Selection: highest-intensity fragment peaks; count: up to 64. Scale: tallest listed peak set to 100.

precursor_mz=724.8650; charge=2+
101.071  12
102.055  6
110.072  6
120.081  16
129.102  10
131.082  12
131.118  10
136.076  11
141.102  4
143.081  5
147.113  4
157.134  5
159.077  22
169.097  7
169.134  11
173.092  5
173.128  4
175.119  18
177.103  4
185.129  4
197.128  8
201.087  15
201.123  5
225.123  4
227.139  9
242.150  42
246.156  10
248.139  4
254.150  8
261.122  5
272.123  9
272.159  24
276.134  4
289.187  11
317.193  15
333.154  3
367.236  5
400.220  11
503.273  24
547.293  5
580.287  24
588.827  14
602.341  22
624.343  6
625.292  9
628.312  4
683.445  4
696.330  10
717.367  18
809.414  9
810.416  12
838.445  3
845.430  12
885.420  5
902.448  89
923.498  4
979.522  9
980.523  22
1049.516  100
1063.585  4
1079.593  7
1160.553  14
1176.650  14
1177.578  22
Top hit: SALQFGQDVWAAR (prob. 0.99)
Modifications: none; Calculated mass: 1447.7208 Da; Error: -3.7 ppm; Intensity explained: 66%; Bond coverage: 11 of 12; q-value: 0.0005; Order taken from the database: S1-A2
Fragment annotation: 1049.516 [y9+], 902.448 [y8+], 242.150 [internal LQ], 580.287 [y10-H2O++], 503.273 [y4+], 272.159 [b3+], 602.341 [y5+], 159.077 [b2+], 1177.578 [y10+], 717.367 [y6+], 175.119 [y1+], 120.081 [F immonium], 317.193 [y3+], 1160.553 [y10-NH3+], 101.071 [Q immonium], 131.082 [a2+], 845.430 [y7+], 400.220 [b4+], 246.156 [y2+], 254.150 [b3-H2O+], 143.081 [internal AA], 157.134 [internal AL-CO], 885.420 [y8-NH3+], 547.293 [b5+], 248.139 [internal QF-CO], 185.129 [internal AL], 276.134 [internal QF], 333.154 [internal QFG]

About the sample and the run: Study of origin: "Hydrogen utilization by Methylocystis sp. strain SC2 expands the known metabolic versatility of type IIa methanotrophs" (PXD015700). The biological material was derived from Methylocystis hydrogenophila. The sample: strain: SC2; material: cells. Proteolytic enzyme: trypsin. Instrument: Q Exactive.